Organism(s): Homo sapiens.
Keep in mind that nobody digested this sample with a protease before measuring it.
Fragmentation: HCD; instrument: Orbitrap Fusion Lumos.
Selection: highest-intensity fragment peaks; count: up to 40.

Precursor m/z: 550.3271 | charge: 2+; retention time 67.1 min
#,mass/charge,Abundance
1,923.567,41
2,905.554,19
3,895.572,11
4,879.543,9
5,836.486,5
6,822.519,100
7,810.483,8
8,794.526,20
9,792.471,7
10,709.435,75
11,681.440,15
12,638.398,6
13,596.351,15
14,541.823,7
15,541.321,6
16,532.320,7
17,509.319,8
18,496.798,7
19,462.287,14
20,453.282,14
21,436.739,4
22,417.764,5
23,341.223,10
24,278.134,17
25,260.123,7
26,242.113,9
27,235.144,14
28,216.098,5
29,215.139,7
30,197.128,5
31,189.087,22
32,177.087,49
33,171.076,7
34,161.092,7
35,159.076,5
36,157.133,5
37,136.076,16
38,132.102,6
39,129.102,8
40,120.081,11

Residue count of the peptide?
It has 11 residues.

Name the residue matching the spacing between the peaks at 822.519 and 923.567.
The gap is 101.048, which matches threonine (T), residue mass 101.048.

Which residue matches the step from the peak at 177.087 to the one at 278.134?
A gap of 101.047 fits threonine (T), residue mass 101.048.

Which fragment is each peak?
177.087 (y2 +SA), 278.134 (y3 +T), 509.319 (b5), 596.351 (b6 +S), 709.435 (b7 +I), 822.519 (b8 +L), 923.567 (b9 +T), 462.287 (b9++), 159.076 (y2-H2O), 260.123 (y3-H2O), 905.554 (b9-H2O), 453.282 (b9-H2O++), 496.798 (b10-H2O++), 681.440 (a7), 794.526 (a8), 895.572 (a9), 541.321 (p-H2O++), 161.092 (int TS-CO), 171.076 (int TS-H2O), 189.087 (int TS), 197.128 (int LT-H2O), 215.139 (int LT), 638.398 (int PRLASI), 541.823 (p-H2O++ iso1)

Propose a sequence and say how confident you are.
APRLASILTSA (98%)

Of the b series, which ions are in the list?
b5, b6, b7, b8 and b9.

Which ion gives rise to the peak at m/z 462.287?
The peak at m/z 462.287 is b9++: the first 9 residues (APRLASILT), charge 2+.